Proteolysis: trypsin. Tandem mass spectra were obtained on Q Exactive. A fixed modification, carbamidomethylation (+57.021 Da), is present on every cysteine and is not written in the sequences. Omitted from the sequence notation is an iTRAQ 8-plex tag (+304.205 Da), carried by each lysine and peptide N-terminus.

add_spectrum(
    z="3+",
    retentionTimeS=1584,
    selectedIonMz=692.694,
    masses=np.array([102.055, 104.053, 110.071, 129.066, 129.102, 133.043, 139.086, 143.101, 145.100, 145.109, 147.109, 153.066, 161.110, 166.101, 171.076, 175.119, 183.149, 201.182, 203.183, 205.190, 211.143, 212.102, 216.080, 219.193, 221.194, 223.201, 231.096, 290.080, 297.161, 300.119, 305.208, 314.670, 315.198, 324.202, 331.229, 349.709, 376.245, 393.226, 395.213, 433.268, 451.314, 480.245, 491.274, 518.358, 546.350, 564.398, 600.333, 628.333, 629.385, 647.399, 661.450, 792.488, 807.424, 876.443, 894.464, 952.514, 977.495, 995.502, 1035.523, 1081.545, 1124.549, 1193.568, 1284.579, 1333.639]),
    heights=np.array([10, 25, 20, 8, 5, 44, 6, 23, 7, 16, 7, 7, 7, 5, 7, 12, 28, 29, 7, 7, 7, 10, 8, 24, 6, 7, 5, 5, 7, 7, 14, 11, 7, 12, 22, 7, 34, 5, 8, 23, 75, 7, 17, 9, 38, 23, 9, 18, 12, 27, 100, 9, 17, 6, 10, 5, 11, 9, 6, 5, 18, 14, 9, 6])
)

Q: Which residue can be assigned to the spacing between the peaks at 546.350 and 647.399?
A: Gap of 101.049 observed, consistent with residue mass 101.048 for threonine (T).

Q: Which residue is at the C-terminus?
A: Lysine, K.

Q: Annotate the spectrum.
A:
  102.055 Imm-E
  104.053 Imm-M
  133.043 Imm-C(cam)
  183.149 int(PI-CO)
  211.143 int(PI)
  231.096 int(TE)
  290.080 int(EC)
  305.208 intact tag
  331.229 y3(2+)
  376.245 b1
  433.268 b2
  451.314 y1
  518.358 a3
  546.350 b3
  564.398 y2
  629.385 b4-H2O
  647.399 b4
  661.450 y3
  792.488 y4
  807.424 b5
  876.443 b6-H2O
  894.464 b6
  952.514 y5
  977.495 b7-H2O
  995.502 b7
  1081.545 y6
  1124.549 b8
  1284.579 b9

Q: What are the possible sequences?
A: AGLTCSTECMPIK [99%]

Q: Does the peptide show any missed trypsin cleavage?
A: It has none.

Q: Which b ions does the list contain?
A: b1, b2, b3, b4, b5, b6, b7, b8 and b9.

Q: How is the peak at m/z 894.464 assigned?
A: For m/z 894.464, the assignment is b6: the first 6 residues (AGLTCS), charge 1+.